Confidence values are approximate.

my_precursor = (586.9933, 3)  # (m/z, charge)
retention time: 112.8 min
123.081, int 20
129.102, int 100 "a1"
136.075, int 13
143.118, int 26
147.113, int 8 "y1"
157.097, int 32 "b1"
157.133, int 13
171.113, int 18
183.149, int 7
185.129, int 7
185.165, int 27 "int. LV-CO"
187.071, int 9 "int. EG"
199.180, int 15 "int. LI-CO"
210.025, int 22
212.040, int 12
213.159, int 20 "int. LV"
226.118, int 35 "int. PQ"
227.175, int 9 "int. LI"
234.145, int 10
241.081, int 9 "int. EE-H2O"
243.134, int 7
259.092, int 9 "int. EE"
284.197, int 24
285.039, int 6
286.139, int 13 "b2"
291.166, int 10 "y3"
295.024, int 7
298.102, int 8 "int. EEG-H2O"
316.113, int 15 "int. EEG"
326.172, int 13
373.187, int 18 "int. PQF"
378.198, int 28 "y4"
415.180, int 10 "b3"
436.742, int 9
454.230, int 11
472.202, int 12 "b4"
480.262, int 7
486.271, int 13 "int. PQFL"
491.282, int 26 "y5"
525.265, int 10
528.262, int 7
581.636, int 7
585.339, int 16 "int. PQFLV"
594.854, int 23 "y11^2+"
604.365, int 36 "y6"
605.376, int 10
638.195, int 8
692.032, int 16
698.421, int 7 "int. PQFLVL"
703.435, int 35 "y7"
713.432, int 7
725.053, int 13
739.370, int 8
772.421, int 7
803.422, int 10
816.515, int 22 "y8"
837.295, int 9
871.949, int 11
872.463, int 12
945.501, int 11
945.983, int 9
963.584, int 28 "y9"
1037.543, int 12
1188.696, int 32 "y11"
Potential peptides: {"[Carbamyl]-IEEGVPQFLVLISSGK": "99%"}
Modifications: carbamylation on the N-terminus
Theoretical neutral mass: 1757.9564 Da
Matched intensity: 61%
Cleavages seen: 13 of 15
Source protein: Collagen alpha-3(VI) chain (COL6A3, P12111)
Residues: 1332-1347
Species: Homo sapiens
Observed mass: 1757.958 Da

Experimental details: Sample organism: Homo sapiens. Sample conditions: material: lung tissue; clinical group: adjacent non-malignant lung tissue; method: nanoLC-MS/MS, Q Exactive Plus, data-dependent, label-free. Proteolysis was carried out with trypsin. Fragmentation method: HCD.